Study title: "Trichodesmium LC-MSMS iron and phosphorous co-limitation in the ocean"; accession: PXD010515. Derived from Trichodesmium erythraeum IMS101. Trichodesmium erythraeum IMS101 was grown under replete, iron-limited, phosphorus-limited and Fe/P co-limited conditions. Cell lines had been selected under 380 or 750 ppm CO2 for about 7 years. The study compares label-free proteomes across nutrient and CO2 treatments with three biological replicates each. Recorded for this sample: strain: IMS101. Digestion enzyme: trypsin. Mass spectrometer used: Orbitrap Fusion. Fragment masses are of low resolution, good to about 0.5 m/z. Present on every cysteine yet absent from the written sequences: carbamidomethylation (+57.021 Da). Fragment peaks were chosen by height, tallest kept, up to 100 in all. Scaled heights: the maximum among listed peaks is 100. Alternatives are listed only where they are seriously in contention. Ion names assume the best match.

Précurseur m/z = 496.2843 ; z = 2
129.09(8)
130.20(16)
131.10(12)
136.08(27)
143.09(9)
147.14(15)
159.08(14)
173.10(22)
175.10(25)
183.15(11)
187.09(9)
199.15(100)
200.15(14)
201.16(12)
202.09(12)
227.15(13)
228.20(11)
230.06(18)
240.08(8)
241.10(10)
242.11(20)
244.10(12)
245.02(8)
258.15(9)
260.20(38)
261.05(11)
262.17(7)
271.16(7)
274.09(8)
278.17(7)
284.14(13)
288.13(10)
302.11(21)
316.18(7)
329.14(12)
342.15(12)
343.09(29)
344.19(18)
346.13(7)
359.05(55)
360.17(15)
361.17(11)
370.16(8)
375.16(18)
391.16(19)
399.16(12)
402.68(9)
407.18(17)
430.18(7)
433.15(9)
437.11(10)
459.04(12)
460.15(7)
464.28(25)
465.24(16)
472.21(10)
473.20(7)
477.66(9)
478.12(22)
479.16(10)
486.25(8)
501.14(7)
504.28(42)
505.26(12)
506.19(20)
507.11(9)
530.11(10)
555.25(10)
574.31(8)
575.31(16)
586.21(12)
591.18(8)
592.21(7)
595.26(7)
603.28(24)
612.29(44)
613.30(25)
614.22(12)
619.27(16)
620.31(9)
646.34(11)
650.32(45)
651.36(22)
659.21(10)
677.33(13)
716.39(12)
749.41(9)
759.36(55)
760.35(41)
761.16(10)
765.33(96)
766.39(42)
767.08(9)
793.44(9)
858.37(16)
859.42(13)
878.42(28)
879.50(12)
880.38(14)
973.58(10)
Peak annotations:
147.14,y1 +K
260.20,y2 +L
407.18,y3 +F
464.28,y4 +G
650.32,y5 +W
765.33,y6 +D
878.42,y7 +I
227.15,b2 +II
342.15,b3 +D
129.09,y1-H2O
242.11,y2-H2O
199.15,a2
159.08,imm W
651.36,y5 isotope
766.39,y6 isotope
879.50,y7 isotope
Match: IIDWGFLK
P(correct): 99%
PTMs: none
Calculated monoisotopic mass: 990.5539 Da
Mass error: +0.2 ppm
Share of listed intensity explained: 30%
Backbone bonds with an ion: 7 of 7
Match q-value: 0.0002